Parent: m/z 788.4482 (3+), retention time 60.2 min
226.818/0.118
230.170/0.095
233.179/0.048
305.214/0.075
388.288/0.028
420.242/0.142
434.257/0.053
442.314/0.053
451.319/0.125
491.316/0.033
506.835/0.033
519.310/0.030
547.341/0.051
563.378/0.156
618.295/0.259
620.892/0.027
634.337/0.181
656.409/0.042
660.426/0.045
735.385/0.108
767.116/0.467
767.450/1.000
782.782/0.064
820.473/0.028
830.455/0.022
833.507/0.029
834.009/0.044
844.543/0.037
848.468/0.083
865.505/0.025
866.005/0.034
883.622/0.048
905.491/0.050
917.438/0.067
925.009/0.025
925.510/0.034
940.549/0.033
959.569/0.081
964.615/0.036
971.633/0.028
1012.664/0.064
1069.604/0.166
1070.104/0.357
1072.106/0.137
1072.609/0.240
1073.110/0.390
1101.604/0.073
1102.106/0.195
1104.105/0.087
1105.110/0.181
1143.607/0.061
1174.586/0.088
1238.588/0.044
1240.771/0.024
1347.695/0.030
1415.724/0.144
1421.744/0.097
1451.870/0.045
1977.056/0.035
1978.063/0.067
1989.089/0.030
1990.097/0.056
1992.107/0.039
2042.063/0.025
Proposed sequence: (+304.21)-DVDTLGM(+15.99)ADIEK(+304.21)K(+304.21) (99%)
Formula: C84[13C]21H178N18[15N]6O33S | Monoisotopic mass: 2362.3235 Da | Precursor mass error: -0.3 ppm | Intensity explained: 47% | Backbone bonds with an ion: 12 of 12 | Neutral mass: 2362.323 Da
Assigned peaks:
tag ion	305.214
b1	420.242
y2++	442.314
y1	451.319
a2	491.316
y3++	506.835
b2	519.310
y4++	563.378
y5++	620.892
b3	634.337
y6++	656.409
b4	735.385
prec-CH4SO+++	767.116
prec-CH4SO+++ isotope	767.450
a5	820.473
b5-H2O	830.455
y10-CH4SO++	833.507
y10-CH4SO++ isotope	834.009
b5	848.468
y10++	865.505
y10++ isotope	866.005
y2	883.622
b6	905.491
y3	1012.664
b9-CH4SO	1174.586
b9	1238.588
y5	1240.771
y8-CH4SO	1451.870
Probably co-isolated: (+304.21)-ELIAIDGSANNR, charge 2, m/z 788.93; its peaks: b2 547.341, y6 618.295, b3 660.426, b5 844.543, y9 917.438, b6 959.569, y11 1143.607

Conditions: Enzyme used for proteolysis: trypsin. Analysis was carried out on Orbitrap Fusion Lumos.